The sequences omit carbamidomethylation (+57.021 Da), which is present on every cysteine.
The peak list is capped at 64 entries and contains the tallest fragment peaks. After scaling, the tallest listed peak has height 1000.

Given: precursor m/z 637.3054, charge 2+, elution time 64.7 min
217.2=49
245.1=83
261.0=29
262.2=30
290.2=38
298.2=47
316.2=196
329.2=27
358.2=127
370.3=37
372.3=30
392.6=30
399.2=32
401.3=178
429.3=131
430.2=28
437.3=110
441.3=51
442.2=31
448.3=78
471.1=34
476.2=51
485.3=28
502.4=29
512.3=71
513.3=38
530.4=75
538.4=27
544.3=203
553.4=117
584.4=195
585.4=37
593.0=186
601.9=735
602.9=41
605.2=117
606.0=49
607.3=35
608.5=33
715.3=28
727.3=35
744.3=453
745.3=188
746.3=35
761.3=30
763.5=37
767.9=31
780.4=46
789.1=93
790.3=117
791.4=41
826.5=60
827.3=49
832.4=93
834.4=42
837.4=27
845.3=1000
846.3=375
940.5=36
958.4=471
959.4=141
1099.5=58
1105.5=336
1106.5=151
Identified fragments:
y2	290.2
y3	437.3
y4	584.4
y5	744.3
y6	845.3
y7	958.4
y8	1105.5
y8^2+	553.4
y9^2+	601.9
b3	316.2
b4	429.3
b5	530.4
b7	837.4
b9	1099.5
y5-NH3	727.3
y7-H2O	940.5
y8-H2O^2+	544.3
y9-H2O^2+	593.0
b3-H2O	298.2
b5-H2O	512.3
a4	401.3
b4 iso1	430.2
y4 iso1	585.4
y5 iso1	745.3
y6 iso1	846.3
y7 iso1	959.4
y8 iso1	1106.5
Proposed sequence: APFLTCFFDR
Estimated probability: 99%
PTMs: only the fixed ones | Calculated mass: 1272.5961 Da | Share of listed intensity explained: 76% | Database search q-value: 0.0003 | Precursor neutral mass: 1272.596 Da

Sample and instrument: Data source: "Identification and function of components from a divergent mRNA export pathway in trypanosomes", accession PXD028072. The sample originates from Trypanosoma cruzi Dm28c. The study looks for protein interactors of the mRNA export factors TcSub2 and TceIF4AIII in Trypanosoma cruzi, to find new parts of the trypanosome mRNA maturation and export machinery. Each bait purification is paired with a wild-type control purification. Conditions of this sample: strain: Dm28c; treatment: pull-down bait TcSub2. For digestion, trypsin was used. The mass spectrometer used for acquisition was LTQ Orbitrap XL ETD. Fragment tolerance: 0.5 m/z.